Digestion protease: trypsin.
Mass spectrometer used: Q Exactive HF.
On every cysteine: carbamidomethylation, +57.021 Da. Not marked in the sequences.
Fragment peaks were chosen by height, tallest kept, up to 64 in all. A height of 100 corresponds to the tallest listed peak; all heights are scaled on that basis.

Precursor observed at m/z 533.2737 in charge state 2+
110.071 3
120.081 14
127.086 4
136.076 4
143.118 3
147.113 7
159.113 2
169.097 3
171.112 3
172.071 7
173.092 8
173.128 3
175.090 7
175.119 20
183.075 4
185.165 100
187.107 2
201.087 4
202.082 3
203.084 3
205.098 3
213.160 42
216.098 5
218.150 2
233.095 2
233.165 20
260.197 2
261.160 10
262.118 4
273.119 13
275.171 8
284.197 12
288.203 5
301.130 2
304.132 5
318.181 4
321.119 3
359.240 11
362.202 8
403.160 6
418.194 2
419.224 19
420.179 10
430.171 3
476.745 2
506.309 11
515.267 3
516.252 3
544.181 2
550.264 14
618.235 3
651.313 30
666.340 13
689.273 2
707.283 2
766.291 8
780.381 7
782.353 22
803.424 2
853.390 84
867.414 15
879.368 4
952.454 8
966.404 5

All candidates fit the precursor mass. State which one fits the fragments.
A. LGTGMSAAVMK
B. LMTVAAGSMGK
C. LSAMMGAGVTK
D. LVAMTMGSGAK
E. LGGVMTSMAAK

Option D, LVAMTMGSGAK.

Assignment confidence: firm
Identified fragments: [(185.165, "a2"), (853.390, "y9"), (213.160, "b2"), (651.313, "y7"), (782.353, "y8"), (419.224, "y5"), (550.264, "y6"), (273.119, "GSGA internal"), (284.197, "b3"), (952.454, "y10"), (362.202, "y4"), (275.171, "y3"), (147.113, "y1"), (175.090, "AM-28 internal"), (304.132, "AMT internal"), (216.098, "SGA internal"), (203.084, "AM internal"), (202.082, "GSG internal"), (143.118, "VA-28 internal"), (205.098, "MT-28 internal"), (171.112, "VA internal"), (418.194, "y9-18(2+)"), (233.095, "MT internal"), (218.150, "y2")]
Another precursor seems to contribute: EASNCFAIR [z=2] - y1 175.119, b2 201.087, y2 288.203, y3 359.240, y4 506.309, y5 666.340, y6 780.381, y7 867.414